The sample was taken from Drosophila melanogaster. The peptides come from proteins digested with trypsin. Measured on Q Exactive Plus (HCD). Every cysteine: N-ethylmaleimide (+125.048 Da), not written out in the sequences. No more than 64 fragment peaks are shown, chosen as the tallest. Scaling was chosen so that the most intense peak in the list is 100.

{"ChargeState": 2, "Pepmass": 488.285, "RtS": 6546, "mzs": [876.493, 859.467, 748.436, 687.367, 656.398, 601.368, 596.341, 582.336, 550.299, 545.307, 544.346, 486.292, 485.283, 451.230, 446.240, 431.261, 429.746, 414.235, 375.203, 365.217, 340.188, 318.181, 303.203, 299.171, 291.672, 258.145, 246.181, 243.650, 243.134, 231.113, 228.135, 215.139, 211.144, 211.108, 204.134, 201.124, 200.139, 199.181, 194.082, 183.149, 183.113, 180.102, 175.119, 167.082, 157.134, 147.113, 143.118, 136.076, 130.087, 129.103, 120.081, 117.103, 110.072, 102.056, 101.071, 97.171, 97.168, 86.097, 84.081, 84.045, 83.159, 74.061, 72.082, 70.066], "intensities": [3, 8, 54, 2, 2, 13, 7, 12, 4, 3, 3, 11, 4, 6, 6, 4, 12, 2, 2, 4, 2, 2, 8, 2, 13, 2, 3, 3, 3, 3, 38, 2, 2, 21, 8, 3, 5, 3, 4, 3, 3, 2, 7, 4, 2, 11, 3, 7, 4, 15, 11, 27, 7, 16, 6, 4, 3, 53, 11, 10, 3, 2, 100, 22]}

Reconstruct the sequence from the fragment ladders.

The 2+ precursor ion, m/z 488.285, has neutral mass 974.555 Da.

y-ion series, C-terminus onward, starting at 19.018 (water plus a proton):
y1 147.113: +128.095 = K
y2 204.134: +57.021 = G
y3 303.203: +99.069 = V
y4 431.261: +128.058 = Q
y5 544.346: +113.085 = L/I
y6 601.368: +57.022 = G
y7 748.436: +147.068 = F
y8 876.493: +128.057 = Q
From the final y ion to the full peptide (MH+): 99.07 = V

For the b series, read from the N-terminus and start from a proton (1.007):
b2 228.135: +227.128 = a gap consistent with A + R, or L/I + N, or Q + V
b3 375.203: +147.068 = F
b5 545.307: +170.104 = a gap consistent with A + V, or G + L/I

The peptide VQFGLQVGK is the match, with a theoretical mass of 974.555 Da. The ladders do not distinguish L from I.

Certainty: 0.99
Fragment matches: imm(V) 72.082 | imm(Q-NH3) 84.045 | imm(K-NH3) 84.081 | imm(L/I) 86.097 | imm(Q) 101.071 | imm(F) 120.081 | y1-H2O 129.103 | y1-NH3 130.087 | y1 147.113 | a2 200.139 | y2 204.134 | b2-NH3 211.108 | b2 228.135 | internal GLQ 299.171 | y3 303.203 | internal FGL 318.181 | b3 375.203 | y4-NH3 414.235 | y4 431.261 | internal QFGL 446.240 | y5 544.346 | b5 545.307 | y6 601.368 | y7 748.436 | y8-NH3 859.467 | y8 876.493
Probable second peptide in the scan: HAIEVEEGIPLEK/3 at m/z 488.60, with b4 451.230 | y4 486.292 | b5 550.299 | y6 656.398